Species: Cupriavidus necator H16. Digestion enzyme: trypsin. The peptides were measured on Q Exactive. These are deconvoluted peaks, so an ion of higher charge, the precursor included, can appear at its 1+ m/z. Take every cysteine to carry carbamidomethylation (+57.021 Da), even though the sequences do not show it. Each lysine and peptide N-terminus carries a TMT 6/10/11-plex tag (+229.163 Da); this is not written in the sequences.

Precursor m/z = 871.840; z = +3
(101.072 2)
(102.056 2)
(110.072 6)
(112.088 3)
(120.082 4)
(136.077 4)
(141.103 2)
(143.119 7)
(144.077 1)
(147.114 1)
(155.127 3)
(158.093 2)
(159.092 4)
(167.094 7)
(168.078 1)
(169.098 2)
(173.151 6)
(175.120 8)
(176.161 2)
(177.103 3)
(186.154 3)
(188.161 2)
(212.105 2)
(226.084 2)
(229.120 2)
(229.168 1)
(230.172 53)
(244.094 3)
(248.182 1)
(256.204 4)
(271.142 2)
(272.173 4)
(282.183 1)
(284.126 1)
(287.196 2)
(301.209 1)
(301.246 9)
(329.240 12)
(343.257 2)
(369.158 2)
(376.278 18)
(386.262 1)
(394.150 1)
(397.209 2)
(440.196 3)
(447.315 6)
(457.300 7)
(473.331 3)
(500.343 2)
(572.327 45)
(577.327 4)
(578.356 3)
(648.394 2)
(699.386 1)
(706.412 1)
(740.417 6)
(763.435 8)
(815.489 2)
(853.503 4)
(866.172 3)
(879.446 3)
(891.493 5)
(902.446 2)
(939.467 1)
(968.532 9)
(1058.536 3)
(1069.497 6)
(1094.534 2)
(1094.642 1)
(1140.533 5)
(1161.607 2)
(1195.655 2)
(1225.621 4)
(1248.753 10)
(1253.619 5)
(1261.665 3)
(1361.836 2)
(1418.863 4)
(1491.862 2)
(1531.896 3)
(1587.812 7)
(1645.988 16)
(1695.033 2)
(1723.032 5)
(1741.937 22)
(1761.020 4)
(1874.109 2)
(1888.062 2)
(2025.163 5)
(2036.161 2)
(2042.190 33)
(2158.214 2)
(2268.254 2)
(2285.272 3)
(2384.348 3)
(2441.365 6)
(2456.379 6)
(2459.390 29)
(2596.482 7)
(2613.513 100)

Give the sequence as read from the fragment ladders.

The 3+ precursor at m/z 871.840 corresponds to a neutral mass of 2612.498 Da.

The y ions, taken from the C-terminus, build up from water plus a proton (19.018):
y1 376.278: +357.260 = K(+229.16)
y2 447.315: +71.037 = A
y3 578.356: +131.041 = M
y4 706.412: +128.056 = Q
y5 763.435: +57.023 = G
y6 891.493: +128.058 = Q
y7 1248.753: +357.260 = K(+229.16)
y8 1361.836: +113.083 = L/I
y9 1418.863: +57.027 = G
y11 1645.988: +227.125 = possibly A + R, or L/I + N, or Q + V
y12 1761.020: +115.032 = D
y13 1874.109: +113.089 = L/I
y15 2042.190: +168.081 = possibly A + P
y17 2285.272: +243.082 = possibly D + Q, or E + N, or G + W
Beyond the last y ion, up to the whole peptide (MH+): 328.23 = V with the terminal +229.16

Beginning at a proton (1.007), read the b ions from the N-terminus:
b1 329.240: +328.233 = V with the terminal +229.16
b2 457.300: +128.060 = Q
b3 572.327: +115.027 = D
b5 740.417: +168.090 = possibly A + P
b6 853.503: +113.086 = L/I
b7 968.532: +115.029 = D
b9 1195.655: +227.123 = possibly A + R, or L/I + N, or Q + V
b? 1723.032: +527.377 = residues left unassigned
b? 2036.161: +313.129 = residues left unassigned
Last b ion to whole peptide (MH+, less water): 559.33 = residues left unassigned

What the steps support is VQD<gap 168.090>LD<gap 227.123>GLKQGQMAK; they leave the rest open. Read L as L or I.

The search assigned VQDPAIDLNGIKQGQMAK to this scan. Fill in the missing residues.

168.090: PA, 168.090 by calculation
227.123: LN, 227.127 by calculation
Whole peptide: calculated 2612.493 Da, measured 2612.498.

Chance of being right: 99%
Peaks accounted for: 376.278 -> y1+; 447.315 -> y2+; 578.356 -> y3+; 706.412 -> y4+; 763.435 -> y5+; 891.493 -> y6+; 1248.753 -> y7+; 1361.836 -> y8+; 1418.863 -> y9+; 1645.988 -> y11+; 1761.020 -> y12+; 1874.109 -> y13+; 2042.190 -> y15+; 2285.272 -> y17+; 329.240 -> b1+; 457.300 -> b2+; 572.327 -> b3+; 740.417 -> b5+; 853.503 -> b6+; 968.532 -> b7+; 1195.655 -> b9+; 1723.032 -> b12+; 2036.161 -> b15+; 2025.163 -> y15-NH3+; 2268.254 -> y17-NH3+; 301.246 -> a1+; 1695.033 -> a12+; 866.172 -> precursor-NH3+++; 2613.513 -> precursor+; 282.183 -> int. PAI; 284.126 -> int. DPA; 397.209 -> int. DPAI; 101.072 -> Imm-Q; 230.172 -> tag ion